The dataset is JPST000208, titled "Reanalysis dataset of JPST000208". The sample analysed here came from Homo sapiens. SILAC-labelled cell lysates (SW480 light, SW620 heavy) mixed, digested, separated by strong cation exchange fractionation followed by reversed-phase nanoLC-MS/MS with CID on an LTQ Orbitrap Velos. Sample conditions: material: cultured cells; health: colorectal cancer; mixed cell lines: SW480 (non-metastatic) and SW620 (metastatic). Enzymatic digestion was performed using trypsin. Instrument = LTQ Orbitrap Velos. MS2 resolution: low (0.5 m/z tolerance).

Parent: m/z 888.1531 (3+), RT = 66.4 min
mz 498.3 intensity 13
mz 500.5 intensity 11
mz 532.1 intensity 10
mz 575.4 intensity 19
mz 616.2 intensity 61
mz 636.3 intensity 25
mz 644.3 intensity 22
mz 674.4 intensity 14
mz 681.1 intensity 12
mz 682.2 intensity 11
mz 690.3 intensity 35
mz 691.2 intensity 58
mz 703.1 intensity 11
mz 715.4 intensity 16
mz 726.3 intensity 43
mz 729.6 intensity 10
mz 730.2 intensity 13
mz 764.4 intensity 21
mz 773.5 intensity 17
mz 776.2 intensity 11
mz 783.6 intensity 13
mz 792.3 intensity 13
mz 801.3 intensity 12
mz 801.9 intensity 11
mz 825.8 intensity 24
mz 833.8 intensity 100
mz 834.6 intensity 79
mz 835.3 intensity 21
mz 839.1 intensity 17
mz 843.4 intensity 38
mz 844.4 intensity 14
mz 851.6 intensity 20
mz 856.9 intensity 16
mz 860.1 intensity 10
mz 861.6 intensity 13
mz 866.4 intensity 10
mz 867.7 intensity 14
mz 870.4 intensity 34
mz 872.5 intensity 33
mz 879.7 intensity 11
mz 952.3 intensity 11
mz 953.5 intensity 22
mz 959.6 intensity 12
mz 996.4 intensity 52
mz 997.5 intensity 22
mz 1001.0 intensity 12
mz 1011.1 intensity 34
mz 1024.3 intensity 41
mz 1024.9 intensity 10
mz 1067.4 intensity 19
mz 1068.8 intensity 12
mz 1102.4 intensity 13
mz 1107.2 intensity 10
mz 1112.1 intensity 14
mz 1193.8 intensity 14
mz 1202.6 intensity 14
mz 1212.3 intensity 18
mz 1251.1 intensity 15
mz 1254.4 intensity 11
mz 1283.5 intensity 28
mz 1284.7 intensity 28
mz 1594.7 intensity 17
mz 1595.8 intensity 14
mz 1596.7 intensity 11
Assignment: RSEQDVKPKPVDATDPAALIAEALK
Match confidence: 0.99
Mass error: +1.4 ppm; Protein: Mitochondrial fission regulator 1 (MTFR1, Q15390); Observed mass: 2661.437 Da; Order not fixed by the main ion series: R1-D5, V6-K7, P8-K9, P10-D12, P16-A18, I20-A21, E22-K25
Fragment matches: 833.8 b15++; 616.2 b5; 996.4 y10; 726.3 b13++; 1024.3 y20++; 843.4 b7; 690.3 b12++; 1284.7 y13 iso1; 1283.5 y13; 953.5 b18++; 644.3 y6; 997.5 y10 iso1; 1594.7 y16; 715.4 b6 or y21-H2O+++; 844.4 b7 iso1; 1595.8 y16 iso1; 1102.4 b21++; 1001.0 b19-H2O++; 776.2 b14++